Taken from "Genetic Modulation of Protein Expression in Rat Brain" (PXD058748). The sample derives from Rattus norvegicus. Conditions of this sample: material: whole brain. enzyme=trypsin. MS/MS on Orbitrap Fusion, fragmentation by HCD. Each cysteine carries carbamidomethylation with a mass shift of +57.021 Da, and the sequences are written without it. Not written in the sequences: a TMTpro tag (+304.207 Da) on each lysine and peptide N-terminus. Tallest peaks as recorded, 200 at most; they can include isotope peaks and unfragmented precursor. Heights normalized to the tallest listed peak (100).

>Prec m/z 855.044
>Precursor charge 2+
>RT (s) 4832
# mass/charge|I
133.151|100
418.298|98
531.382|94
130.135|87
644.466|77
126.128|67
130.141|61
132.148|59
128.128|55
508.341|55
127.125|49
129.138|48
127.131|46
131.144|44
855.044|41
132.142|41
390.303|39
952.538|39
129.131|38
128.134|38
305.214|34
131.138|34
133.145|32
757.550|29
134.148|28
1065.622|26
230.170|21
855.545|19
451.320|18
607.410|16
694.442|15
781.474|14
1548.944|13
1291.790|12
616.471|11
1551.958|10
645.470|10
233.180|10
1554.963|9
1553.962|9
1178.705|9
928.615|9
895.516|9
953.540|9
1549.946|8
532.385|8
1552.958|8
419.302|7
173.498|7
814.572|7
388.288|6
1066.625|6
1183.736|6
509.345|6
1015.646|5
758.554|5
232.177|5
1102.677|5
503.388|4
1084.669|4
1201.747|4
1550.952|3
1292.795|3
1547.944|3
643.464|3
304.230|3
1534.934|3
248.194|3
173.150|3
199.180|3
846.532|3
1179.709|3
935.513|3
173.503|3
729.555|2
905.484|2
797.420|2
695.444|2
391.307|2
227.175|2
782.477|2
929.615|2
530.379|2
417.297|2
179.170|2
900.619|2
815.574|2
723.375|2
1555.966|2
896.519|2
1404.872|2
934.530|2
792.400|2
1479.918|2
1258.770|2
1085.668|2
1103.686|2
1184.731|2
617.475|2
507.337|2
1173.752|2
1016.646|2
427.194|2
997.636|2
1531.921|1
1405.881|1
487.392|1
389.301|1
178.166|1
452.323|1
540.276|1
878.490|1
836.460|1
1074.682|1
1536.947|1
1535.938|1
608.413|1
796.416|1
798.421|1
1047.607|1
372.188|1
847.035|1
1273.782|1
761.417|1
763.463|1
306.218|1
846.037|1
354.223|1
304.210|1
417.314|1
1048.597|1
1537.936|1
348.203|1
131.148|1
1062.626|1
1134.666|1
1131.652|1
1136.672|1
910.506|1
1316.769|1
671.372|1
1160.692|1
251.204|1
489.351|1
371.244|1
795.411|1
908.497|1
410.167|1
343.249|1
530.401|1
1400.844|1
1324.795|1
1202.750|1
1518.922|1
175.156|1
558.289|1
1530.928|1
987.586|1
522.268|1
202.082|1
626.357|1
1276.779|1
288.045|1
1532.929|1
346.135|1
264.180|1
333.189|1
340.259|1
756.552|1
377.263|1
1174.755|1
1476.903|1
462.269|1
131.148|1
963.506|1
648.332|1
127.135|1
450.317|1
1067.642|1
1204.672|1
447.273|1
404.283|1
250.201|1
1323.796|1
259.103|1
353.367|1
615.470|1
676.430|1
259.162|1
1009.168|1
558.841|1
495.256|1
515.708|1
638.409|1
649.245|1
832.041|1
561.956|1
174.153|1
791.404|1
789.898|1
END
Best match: LLIIGNSSVGK
Posterior probability: 35%
Next best: LLLIGNSSVGK (35%); ILIIGNSSVGK (25%)
Leucine and isoleucine cannot be told apart here.
Observed mass: 1708.073 Da
Peak labels, taking the likeliest candidate:
126.128: reporter ion
127.125: reporter ion
127.131: reporter ion
127.135: reporter ion
128.128: reporter ion
128.134: reporter ion
129.131: reporter ion
129.138: reporter ion
130.135: reporter ion
130.141: reporter ion
131.138: reporter ion
131.144: reporter ion
131.148: reporter ion
131.148: reporter ion
132.142: reporter ion
132.148: reporter ion
133.145: reporter ion
133.151: reporter ion
134.148: reporter ion
199.180: internal-LI-CO
202.082: internal-NS
227.175: internal-LI
259.103: internal-GNS
305.214: tag ion
306.218: tag ion iso1
340.259: internal-LII
346.135: internal-GNSS
372.188: internal-IGNS
390.303: a(1)
391.307: a(1) iso1
418.298: b(1)
419.302: b(1) iso1
451.320: y(1)
452.323: y(1) iso1
503.388: a(2)
508.341: y(2)
509.345: y(2) iso1
531.382: b(2)
532.385: b(2) iso1
607.410: y(3)
608.413: y(3) iso1
616.471: a(3)
617.475: a(3) iso1
644.466: b(3)
645.470: b(3) iso1
676.430: y(4)-H2O
694.442: y(4)
695.444: y(4) iso1
729.555: a(4)
757.550: b(4)
758.554: b(4) iso1
763.463: y(5)-H2O
781.474: y(5)
782.477: y(5) iso1
814.572: b(5)
815.574: b(5) iso1
846.037: parent-H2O++
846.532: parent-NH3++
847.035: parent-NH3++ iso1
855.044: parent++
855.545: parent++ iso1
878.490: y(6)-NH3
895.516: y(6)
896.519: y(6) iso1
900.619: a(6)
928.615: b(6)
929.615: b(6) iso1
934.530: y(7)-H2O
935.513: y(7)-NH3
952.538: y(7)
953.540: y(7) iso1
997.636: b(7)-H2O
1015.646: b(7)
1016.646: b(7) iso1
1047.607: y(8)-H2O
1048.597: y(8)-NH3
1065.622: y(8)
1066.625: y(8) iso1
1074.682: a(8)
1084.669: b(8)-H2O
1085.668: b(8)-H2O iso1
1102.677: b(8)
1103.686: b(8) iso1
1160.692: y(9)-H2O
1173.752: a(9)
1174.755: a(9) iso1
1178.705: y(9)
1179.709: y(9) iso1
1183.736: b(9)-H2O
1184.731: b(9)-H2O iso1
1201.747: b(9)
1202.750: b(9) iso1
1258.770: b(10)
1273.782: y(10)-H2O
1291.790: y(10)
1292.795: y(10) iso1